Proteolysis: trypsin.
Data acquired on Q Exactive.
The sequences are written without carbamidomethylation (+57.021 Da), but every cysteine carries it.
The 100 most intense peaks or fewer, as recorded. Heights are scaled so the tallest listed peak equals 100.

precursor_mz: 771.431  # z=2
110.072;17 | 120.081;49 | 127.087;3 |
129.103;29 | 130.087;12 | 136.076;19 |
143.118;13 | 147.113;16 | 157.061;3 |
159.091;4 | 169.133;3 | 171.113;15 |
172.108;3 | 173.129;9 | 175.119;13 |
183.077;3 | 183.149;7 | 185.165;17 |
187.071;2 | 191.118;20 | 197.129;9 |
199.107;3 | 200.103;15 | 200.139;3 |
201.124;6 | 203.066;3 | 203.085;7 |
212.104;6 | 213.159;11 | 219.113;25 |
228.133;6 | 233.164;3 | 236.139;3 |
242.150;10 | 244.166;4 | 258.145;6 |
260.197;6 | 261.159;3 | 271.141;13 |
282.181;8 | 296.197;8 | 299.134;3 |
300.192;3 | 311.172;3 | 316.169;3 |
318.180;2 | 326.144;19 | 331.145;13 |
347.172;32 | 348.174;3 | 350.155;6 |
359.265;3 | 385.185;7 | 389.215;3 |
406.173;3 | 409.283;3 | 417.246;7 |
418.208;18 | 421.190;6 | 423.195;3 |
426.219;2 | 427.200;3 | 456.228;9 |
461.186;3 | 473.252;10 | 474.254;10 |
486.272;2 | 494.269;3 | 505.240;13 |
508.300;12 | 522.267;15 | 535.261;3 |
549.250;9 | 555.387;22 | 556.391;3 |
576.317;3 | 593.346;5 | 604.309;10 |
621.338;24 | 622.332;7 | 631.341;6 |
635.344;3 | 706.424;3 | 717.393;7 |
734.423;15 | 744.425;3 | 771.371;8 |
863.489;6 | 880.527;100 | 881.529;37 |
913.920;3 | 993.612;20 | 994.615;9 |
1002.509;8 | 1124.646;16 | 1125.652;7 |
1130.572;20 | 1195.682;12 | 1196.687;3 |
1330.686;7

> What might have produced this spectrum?
FAQAMIPNNPVVIK, probability 99%

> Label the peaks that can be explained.
- 147.113: y1
- 260.197: y2
- 359.265: y3
- 555.387: y5
- 880.527: y8
- 993.612: y9
- 1124.646: y10
- 1195.682: y11
- 219.113: b2
- 347.172: b3
- 418.208: b4
- 549.250: b5
- 129.103: y1-H2O
- 130.087: y1-NH3
- 191.118: a2
- 271.141: internal AQA
- 296.197: internal PVV
- 311.172: internal NPV
- 316.169: internal AMI
- 326.144: internal PNN
- 331.145: internal QAM
- 409.283: internal PVVI
- 423.195: internal PNNP
- 456.228: internal MIPN
- 522.267: internal PNNPV
- 621.338: internal PNNPVV
- 120.081: Imm-F
- 348.174: b3+i
- 556.391: y5+i
- 881.529: y8+i
- 994.615: y9+i
- 1125.652: y10+i
- 1196.687: y11+i